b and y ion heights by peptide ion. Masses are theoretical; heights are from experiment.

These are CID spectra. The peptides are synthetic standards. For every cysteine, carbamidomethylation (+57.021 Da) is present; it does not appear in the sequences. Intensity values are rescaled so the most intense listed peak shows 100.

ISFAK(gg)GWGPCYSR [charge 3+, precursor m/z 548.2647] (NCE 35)
-----
201.123  5 b2
262.151  1 y2
331.187  1 b5++
341.652  16 y5++
348.192  1 b3
370.163  16 y6++
419.229  3 b4
425.214  3 y3
452.737  4 b7++
463.203  6 y7++
491.714  23 y8++
529.775  2 b9++
585.245  3 y4
612.783  11 y9++
648.301  11 y10++
661.367  9 b5
682.298  9 y5
691.322  1 b11++
718.388  2 b6
721.835  100 y11++
739.319  12 y6
765.351  17 y12++
904.468  4 b7
961.489  3 b8
982.420  2 y8
-----

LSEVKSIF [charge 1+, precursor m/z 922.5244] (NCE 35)
-----
330.166  5 b3
429.234  21 b4
494.297  23 y4
557.329  16 b5
593.366  13 y5
644.361  34 b6
722.408  8 y6
757.445  100 b7
-----

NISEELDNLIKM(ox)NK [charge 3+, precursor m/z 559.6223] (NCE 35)
-----
228.134  4 b2
617.329  2 y10++
681.850  4 y11++
725.366  100 y12++
-----

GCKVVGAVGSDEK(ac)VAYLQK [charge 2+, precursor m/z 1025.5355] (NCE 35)
-----
346.154  4 b3
388.255  9 y3
445.223  19 b4
515.753  6 b11++
544.291  23 b5
551.319  18 y4
568.303  1 y9++
601.313  9 b6
611.819  1 y10++
622.356  29 y5
672.350  20 b7
689.864  2 y12++
714.861  2 b14++
721.424  13 y6
725.383  1 y13++
753.894  4 y14++
771.418  44 b8
803.428  3 y15++
828.440  10 b9
831.911  3 b16++
852.962  1 y16++
888.453  4 b17++
891.530  9 y7
915.472  7 b10
917.009  17 y17++
952.483  7 b18++
997.025  4 y18++
1030.499  1 b11
1135.599  9 y9
1159.541  7 b12
1222.631  14 y10
1279.653  100 y11
1329.647  7 b13
1378.721  38 y12
1428.715  23 b14
1449.758  13 y13
1499.752  17 b15
1506.780  57 y14
1605.848  33 y15
1662.816  14 b16
1704.917  11 y16
1775.900  7 b17
1903.958  2 b18
-----

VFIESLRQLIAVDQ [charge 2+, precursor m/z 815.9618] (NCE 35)
-----
432.209  24 y4
487.277  2 b8++
489.271  1 b4
528.314  1 y9++
543.819  11 b9++
545.293  18 y5
600.361  32 b10++
635.880  3 b11++
658.377  4 y6
685.414  3 b12++
689.387  2 b6
692.893  3 y12++
742.927  1 b13++
766.428  1 y13++
786.436  5 y7
845.488  8 b7
942.537  4 y8
973.547  8 b8
1086.631  49 b9
1142.653  3 y10
1199.715  100 b10
1271.695  2 y11
-----

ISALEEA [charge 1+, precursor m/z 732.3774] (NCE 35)
-----
272.160  5 b3
348.140  9 y3
385.245  8 b4
461.224  7 y4
514.287  62 b5
532.261  12 y5
619.293  2 y6
643.330  100 b6
-----

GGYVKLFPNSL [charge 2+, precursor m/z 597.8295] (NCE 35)
-----
219.134  2 y2
278.114  3 b3
377.182  7 b4
430.230  75 y4
488.766  2 b9++
505.277  6 b5
532.282  26 b10++
540.808  3 y9++
569.319  3 y10++
577.298  40 y5
618.361  41 b6
690.382  6 y6
765.429  100 b7
818.477  10 y7
862.482  3 b8
917.545  5 y8
976.525  6 b9
1063.557  2 b10
-----

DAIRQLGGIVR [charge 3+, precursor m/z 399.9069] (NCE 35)
-----
175.119  2 y1
187.071  20 b2
194.139  2 y3++
222.650  3 y4++
228.632  1 b4++
251.161  7 y5++
274.187  15 y2
292.661  6 b5++
300.155  7 b3
307.703  8 y6++
349.203  32 b6++
371.732  2 y7++
377.714  17 b7++
387.271  5 y3
406.225  1 b8++
444.293  29 y4
449.783  49 y8++
456.257  2 b4
462.767  7 b9++
501.314  75 y5
506.325  100 y9++
584.315  14 b5
614.398  4 y6
697.399  4 b6
754.421  2 b7
811.442  2 b8
-----

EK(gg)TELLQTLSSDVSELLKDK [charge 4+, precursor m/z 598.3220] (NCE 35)
-----
349.529  2 y9+++
372.188  1 b2
414.727  19 b6++
445.245  1 y12+++
466.277  2 y8++
473.235  3 b3
478.756  25 b7++
503.319  1 y4
521.614  12 y14+++
523.790  1 y9++
529.280  8 b8++
559.309  10 y15+++
567.306  13 y10++
585.822  78 b9++
610.822  29 y11++
629.338  3 b10++
667.364  24 y12++
673.700  2 y18+++
715.362  12 b5
717.888  100 y13++
781.917  38 y14++
828.446  8 b6
838.459  2 y15++
956.505  2 b7
-----

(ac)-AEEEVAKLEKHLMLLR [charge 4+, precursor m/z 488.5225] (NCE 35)
-----
391.739  4 y6++
401.287  2 y3
427.601  1 y10+++
451.280  4 y11+++
455.786  36 y7++
527.317  7 y13+++
532.328  1 y4
570.331  29 y14+++
576.850  1 y9++
613.345  100 y15+++
645.412  2 y5
653.836  1 b11++
-----

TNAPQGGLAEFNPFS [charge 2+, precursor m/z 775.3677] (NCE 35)
-----
350.171  43 y3
464.214  43 y4
512.246  14 b5
611.282  29 y5
739.373  71 b8
740.325  86 y6
810.410  43 b9
811.362  100 y7
924.446  43 y8
939.453  29 b10
1038.489  14 y10
1086.521  71 b11
1200.564  57 b12
1263.600  29 y12
-----

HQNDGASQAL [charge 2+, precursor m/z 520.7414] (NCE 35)
-----
203.139  9 y2
331.198  3 y3
355.646  1 b7++
380.168  1 b3
418.230  15 y4
419.676  10 b8++
455.194  100 b9++
489.267  2 y5
495.195  2 b4
623.253  21 b6
661.315  1 y7
710.285  6 b7
838.344  23 b8
909.381  6 b9
-----

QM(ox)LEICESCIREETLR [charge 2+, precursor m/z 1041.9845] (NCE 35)
-----
389.185  10 b3
518.228  21 b4
582.296  17 y9++
646.817  7 y10++
647.336  7 y5
783.341  62 b12++
847.863  7 b13++
898.387  7 b14++
904.438  10 y14++
916.521  3 y7
954.929  10 b15++
977.955  100 y15++
1007.417  10 b8
1076.552  3 y8
1163.584  17 y9
1565.741  7 y12
1694.718  7 b13
-----